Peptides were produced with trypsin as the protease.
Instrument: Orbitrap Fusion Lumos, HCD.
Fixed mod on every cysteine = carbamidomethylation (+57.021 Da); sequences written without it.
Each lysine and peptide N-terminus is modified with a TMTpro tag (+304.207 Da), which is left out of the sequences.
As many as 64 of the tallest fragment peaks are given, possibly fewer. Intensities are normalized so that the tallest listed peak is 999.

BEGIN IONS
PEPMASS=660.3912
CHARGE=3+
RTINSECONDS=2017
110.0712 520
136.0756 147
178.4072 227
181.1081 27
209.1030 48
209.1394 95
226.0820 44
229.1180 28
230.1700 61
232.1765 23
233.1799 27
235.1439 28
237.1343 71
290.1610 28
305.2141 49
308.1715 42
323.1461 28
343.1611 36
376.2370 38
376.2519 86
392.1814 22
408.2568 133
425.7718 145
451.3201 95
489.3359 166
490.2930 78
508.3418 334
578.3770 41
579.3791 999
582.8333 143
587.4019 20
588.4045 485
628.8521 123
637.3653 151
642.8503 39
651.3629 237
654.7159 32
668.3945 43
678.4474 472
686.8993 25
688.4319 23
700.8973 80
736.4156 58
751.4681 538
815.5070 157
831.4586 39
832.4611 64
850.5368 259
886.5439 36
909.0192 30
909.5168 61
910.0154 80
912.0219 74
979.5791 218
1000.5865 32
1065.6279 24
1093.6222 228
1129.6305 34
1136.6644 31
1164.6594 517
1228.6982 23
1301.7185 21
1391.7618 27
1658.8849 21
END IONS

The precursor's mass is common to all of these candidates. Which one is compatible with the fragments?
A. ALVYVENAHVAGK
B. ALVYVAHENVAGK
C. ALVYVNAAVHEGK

(A)
b and y ions matched to peaks: 23 for A, 16 for B and 11 for C.

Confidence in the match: 99%
Fragment annotation: [(579.3791, "y3"), (751.4681, "b4"), (110.0712, "imm H"), (1164.6594, "b8"), (588.4045, "b3"), (678.4474, "y4"), (508.3418, "y2"), (850.5368, "b5"), (651.3629, "b9^2"), (1093.6222, "b7"), (979.5791, "b6"), (489.3359, "b2"), (815.5070, "y5"), (136.0756, "imm Y"), (408.2568, "y5^2"), (451.3201, "y1"), (209.1394, "internal HV-CO"), (376.2519, "b1"), (700.8973, "b10^2"), (237.1343, "internal HV"), (736.4156, "b11^2"), (305.2141, "whole tag"), (209.1030, "internal AH"), (308.1715, "internal AHV"), (642.8503, "b9-NH3^2"), (343.1611, "internal VEN"), (886.5439, "y6"), (1129.6305, "y8"), (654.7159, "parent-NH3^3"), (1000.5865, "y7"), (1136.6644, "a8"), (229.1180, "internal VE"), (323.1461, "internal NAH"), (181.1081, "internal AH-CO"), (1391.7618, "y10"), (1065.6279, "a7"), (1228.6982, "y9"), (392.1814, "internal YVE"), (1301.7185, "b9")]